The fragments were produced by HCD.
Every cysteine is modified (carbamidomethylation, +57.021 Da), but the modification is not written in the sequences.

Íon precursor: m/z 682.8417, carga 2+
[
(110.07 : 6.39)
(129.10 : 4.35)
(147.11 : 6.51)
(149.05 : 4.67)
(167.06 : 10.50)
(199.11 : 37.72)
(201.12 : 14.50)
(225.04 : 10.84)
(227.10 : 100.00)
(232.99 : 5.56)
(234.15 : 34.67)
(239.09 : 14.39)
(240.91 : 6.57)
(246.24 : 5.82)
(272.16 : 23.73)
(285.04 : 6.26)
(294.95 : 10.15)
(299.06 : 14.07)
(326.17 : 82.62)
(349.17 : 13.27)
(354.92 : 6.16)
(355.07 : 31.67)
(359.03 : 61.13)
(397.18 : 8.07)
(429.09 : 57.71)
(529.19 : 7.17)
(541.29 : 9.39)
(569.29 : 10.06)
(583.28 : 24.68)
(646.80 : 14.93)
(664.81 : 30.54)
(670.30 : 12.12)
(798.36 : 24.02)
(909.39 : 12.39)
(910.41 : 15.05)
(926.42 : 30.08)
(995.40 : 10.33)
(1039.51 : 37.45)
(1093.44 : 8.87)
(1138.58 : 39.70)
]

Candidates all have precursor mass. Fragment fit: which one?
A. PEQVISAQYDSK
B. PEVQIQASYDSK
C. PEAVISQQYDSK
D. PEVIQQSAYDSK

D fits best. b and y ions with a match: 6 for A, 9 for B, 5 for C and 11 for D.

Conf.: near certain, 99%
Assigned peaks: {"y1-H2O+": 129.10, "y1+": 147.11, "a2+": 199.11, "b2+": 227.10, "y2+": 234.15, "b3+": 326.17, "y3+": 349.17, "y5+": 583.28, "y6+": 670.30, "y7+": 798.36, "y8-NH3+": 909.39, "y8+": 926.42, "y9+": 1039.51, "y10+": 1138.58}